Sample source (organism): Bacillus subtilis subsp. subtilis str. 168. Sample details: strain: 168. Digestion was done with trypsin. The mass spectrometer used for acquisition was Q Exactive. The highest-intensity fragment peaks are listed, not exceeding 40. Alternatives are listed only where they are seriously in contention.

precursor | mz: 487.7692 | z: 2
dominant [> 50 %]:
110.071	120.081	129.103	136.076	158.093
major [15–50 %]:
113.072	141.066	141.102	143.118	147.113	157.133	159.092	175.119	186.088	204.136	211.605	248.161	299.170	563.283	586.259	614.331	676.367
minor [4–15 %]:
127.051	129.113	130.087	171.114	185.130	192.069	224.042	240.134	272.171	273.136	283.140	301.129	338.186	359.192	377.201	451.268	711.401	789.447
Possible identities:
* NALLWETK (secure, 99%)
Elemental formula: C45H71N11O13; Monoisotopic mass: 973.5233 Da; Precursor error: +0.6 ppm; Intensity explained: 43%; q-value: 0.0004; Protein match: Transcription antiterminator LicT (licT, P39805); Measured neutral mass: 973.524 Da
Assignments: y1 (147.113); y2 (248.161); y3 (377.201); y4 (563.283); y5 (676.367); y6 (789.447); b2 (186.088); b3 (299.170); y1-H2O (129.103); y1-NH3 (130.087); y3-H2O (359.192); y4-H2O(2+) (273.136); a2 (158.093); imm. W (159.092)